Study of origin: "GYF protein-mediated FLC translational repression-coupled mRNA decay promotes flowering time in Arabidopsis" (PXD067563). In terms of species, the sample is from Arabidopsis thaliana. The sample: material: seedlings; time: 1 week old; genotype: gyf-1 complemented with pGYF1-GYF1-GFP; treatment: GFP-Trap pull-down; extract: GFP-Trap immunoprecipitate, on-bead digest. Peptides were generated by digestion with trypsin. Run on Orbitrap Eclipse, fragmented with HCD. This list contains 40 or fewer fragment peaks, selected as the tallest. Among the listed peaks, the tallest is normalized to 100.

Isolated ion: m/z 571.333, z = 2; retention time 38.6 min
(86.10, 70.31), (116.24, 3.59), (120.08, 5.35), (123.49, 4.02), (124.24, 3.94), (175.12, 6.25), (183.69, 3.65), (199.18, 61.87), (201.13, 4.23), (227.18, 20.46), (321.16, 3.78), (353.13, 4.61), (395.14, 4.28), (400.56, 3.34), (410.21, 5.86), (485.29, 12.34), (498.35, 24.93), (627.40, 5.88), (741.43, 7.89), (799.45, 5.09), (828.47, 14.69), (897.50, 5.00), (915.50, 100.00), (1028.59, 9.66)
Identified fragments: 175.12 y1; 498.35 y4; 627.40 y5; 741.43 y6; 828.47 y7; 915.50 y8; 1028.59 y9; 227.18 b2; 897.50 y8-H2O; 199.18 a2; 201.13 int(LS); 86.10 Imm-L/I
Interpretation: ILSSNEPILR
Est. probability: 0.99
Competing matches: none close
Mods: none | Calculated mass: 1140.6503 Da | Measured neutral mass: 1140.651 Da | Stretches of unproven order: P7-L9